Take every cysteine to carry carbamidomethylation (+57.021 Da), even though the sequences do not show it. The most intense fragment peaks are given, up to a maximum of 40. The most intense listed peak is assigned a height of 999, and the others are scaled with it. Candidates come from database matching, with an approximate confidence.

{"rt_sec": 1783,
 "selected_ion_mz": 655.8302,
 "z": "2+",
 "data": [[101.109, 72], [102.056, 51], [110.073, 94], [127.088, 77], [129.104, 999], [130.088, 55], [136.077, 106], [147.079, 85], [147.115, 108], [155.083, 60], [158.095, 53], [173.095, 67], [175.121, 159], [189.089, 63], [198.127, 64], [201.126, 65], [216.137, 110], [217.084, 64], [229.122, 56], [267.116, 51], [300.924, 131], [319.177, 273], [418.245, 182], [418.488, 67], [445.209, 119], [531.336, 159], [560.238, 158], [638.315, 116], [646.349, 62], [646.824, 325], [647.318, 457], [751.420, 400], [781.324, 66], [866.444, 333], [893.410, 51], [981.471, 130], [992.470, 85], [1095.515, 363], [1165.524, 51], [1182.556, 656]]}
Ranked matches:
- KSNDDGYIVGSR [99%]
PTMs: none; Molecular formula: C54H87N17O21; Monoisotopic mass: 1309.6262 Da; Explained intensity: 65%; Backbone bonds with an ion: 9 of 11; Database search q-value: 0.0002; Species: Brochothrix thermosphacta; Observed mass: 1309.646 Da
Peak labels: 101.109 a1, 136.077 imm. Y, 158.095 y1-17, 175.121 y1, 198.127 b2-18, 216.137 b2, 319.177 y3, 418.245 y4, 445.209 b4, 531.336 y5, 560.238 b5, 646.824 precursor-18^2, 647.318 precursor-17^2, 751.420 y7, 866.444 y8, 893.410 b8, 981.471 y9, 992.470 b9, 1095.515 y10, 1165.524 y11-17, 1182.556 y11

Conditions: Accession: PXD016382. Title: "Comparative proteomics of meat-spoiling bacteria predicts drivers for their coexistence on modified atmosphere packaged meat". Recorded for this sample: material: bacterial cells; medium: meat simulation medium; time: exponential growth phase. enzyme=trypsin. The fragmentation method was HCD, and the measurements were made on Q Exactive HF-X.